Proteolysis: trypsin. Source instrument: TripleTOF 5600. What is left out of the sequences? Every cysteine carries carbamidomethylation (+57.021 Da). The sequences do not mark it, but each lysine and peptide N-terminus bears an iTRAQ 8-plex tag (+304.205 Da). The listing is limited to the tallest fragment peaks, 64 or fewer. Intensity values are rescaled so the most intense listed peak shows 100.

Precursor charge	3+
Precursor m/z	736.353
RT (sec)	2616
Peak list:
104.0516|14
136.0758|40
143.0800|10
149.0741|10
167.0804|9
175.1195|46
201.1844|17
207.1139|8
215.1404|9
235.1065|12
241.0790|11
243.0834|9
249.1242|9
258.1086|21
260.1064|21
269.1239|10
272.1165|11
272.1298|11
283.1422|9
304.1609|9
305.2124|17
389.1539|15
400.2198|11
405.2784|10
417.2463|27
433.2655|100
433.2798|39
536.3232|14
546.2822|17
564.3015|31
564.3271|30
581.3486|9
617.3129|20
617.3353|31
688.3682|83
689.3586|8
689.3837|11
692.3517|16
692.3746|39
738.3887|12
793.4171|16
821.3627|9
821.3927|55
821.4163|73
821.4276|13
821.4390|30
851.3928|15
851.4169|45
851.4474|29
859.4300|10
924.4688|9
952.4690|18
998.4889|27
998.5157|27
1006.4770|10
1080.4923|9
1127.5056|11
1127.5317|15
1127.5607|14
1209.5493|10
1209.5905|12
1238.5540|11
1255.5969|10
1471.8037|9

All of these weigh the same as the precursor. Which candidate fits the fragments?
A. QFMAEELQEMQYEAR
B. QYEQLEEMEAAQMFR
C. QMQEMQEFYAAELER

Candidate C.

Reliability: 0.99
Peak assignments: 104.0516 -> immonium M, 136.0758 -> immonium Y, 143.0800 -> int. AA, 175.1195 -> y1, 207.1139 -> int. YA-CO, 235.1065 -> int. YA, 258.1086 -> int. QE, 260.1064 -> int. MQ, 304.1609 -> y2, 305.2124 -> intact tag, 400.2198 -> y3-NH3, 405.2784 -> a1, 417.2463 -> y3, 433.2655 -> b1, 536.3232 -> a2, 546.2822 -> y4, 564.3015 -> b2, 617.3353 -> y5, 688.3682 -> y6, 692.3746 -> b3, 793.4171 -> a4, 821.4163 -> b4, 851.4169 -> y7, 952.4690 -> b5, 998.4889 -> y8, 1080.4923 -> b6, 1127.5317 -> y9, 1209.5493 -> b7, 1238.5540 -> y10-NH3, 1255.5969 -> y10